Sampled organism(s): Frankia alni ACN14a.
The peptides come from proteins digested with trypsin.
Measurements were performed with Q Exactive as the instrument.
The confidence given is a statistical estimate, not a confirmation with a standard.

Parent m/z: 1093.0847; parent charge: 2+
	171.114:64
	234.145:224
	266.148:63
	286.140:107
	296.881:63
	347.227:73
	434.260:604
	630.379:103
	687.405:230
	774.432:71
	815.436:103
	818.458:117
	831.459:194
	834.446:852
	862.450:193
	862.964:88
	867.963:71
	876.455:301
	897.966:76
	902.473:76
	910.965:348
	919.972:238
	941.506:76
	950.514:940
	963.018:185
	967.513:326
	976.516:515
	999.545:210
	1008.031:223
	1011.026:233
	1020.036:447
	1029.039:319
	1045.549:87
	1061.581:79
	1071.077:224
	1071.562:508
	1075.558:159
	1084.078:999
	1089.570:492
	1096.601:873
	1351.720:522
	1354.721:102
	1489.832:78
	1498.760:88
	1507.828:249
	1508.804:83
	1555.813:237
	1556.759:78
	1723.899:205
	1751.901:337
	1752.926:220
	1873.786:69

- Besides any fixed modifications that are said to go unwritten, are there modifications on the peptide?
  None.

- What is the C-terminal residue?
  Lysine, written K.

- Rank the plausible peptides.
  1) GIDYTKRPGTPPAGSGPVSLSK: 99%

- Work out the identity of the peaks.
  {"b2": 171.114, "y2": 234.145, "internal PPA": 266.148, "b3": 286.140, "y3": 347.227, "y4": 434.260, "y6": 630.379, "y7": 687.405, "y8": 774.432, "y17 2+": 818.458, "y9": 831.459, "b7": 834.446, "b18 2+": 876.455, "b19-H2O 2+": 910.965, "b19 2+": 919.972, "y19-H2O 2+": 941.506, "y19 2+": 950.514, "b20-H2O 2+": 967.513, "b20 2+": 976.516, "y11": 999.545, "y20 2+": 1008.031, "b21-H2O 2+": 1011.026, "b21 2+": 1020.036, "b10-H2O": 1071.562, "precursor-H2O 2+": 1084.078, "b10": 1089.570, "y12": 1096.601, "y15": 1351.720, "b13": 1354.721, "y16-H2O": 1489.832, "b15": 1498.760, "y16": 1507.828, "b18": 1751.901}

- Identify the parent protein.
  Tellurium resistance protein terA (Partial) (terA, Q0RDE9), residues 2 to 23.

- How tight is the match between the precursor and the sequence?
  We calculate m/z 1093.0842, so the error is +0.4 ppm.